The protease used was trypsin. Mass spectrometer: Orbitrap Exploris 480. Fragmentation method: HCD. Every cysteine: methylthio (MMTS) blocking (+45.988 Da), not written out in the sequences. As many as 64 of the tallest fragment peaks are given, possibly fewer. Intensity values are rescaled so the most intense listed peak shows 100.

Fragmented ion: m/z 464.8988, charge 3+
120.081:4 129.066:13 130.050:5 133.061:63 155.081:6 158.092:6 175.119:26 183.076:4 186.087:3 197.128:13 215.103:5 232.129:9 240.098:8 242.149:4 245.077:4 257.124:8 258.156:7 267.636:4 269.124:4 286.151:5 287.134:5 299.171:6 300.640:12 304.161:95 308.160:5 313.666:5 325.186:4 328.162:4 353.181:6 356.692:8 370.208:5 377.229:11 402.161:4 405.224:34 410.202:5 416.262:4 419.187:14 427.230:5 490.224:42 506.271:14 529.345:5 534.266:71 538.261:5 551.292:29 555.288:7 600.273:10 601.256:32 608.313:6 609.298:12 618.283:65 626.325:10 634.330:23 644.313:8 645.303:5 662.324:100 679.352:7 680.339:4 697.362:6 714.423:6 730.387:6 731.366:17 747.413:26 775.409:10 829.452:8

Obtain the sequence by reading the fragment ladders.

Neutral mass 1391.675 Da (precursor m/z 464.8988, 3+).

Reading the y ions from the C-terminus, with water plus a proton (19.018) as the start:
y1 175.119: +156.101 = R
y2 304.161: +129.042 = E
y3 419.187: +115.026 = D
y4 490.224: +71.037 = A
y5 618.283: +128.059 = Q
y6 731.366: +113.083 = L/I
Subtract the last y ion from the whole peptide (MH+): 661.32 = a stretch of undetermined residues

Reading from the N-terminal end, the b series starts at a proton (1.007):
b2 258.156: +257.149 = a gap that fits E + K, or R + T (order open)
b3 405.224: +147.068 = F
b4 534.266: +129.042 = E
b5 662.324: +128.058 = Q
b6 775.409: +113.085 = L/I

From these steps alone: (257.149 Da)FEQLQADER. Any L could be I.

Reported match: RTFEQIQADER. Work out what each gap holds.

Gap 257.149 -> RT (257.149)
The whole peptide comes to 1391.679 Da, against 1391.675 measured.

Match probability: 0.99
Fragment annotation: 175.12 (y1); 304.16 (y2); 419.19 (y3); 490.22 (y4); 618.28 (y5); 731.37 (y6); 258.16 (b2); 405.22 (b3); 534.27 (b4); 267.64 (b4++); 662.32 (b5); 775.41 (b6); 158.09 (y1-NH3); 286.15 (y2-H2O); 287.13 (y2-NH3); 402.16 (y3-NH3); 600.27 (y5-H2O); 601.26 (y5-NH3); 300.64 (y5-H2O++); 644.31 (b5-H2O); 645.30 (b5-NH3); 377.23 (a3); 506.27 (a4); 634.33 (a5); 747.41 (a6); 242.15 (internal QI); 245.08 (internal DE); 370.21 (internal QIQ); 120.08 (imm(F))
Looks chimeric with: VDGQLAVAR (2+, m/z 464.76): 215.10 (b2); 416.26 (y4); 529.35 (y5); 714.42 (y7); 829.45 (y8)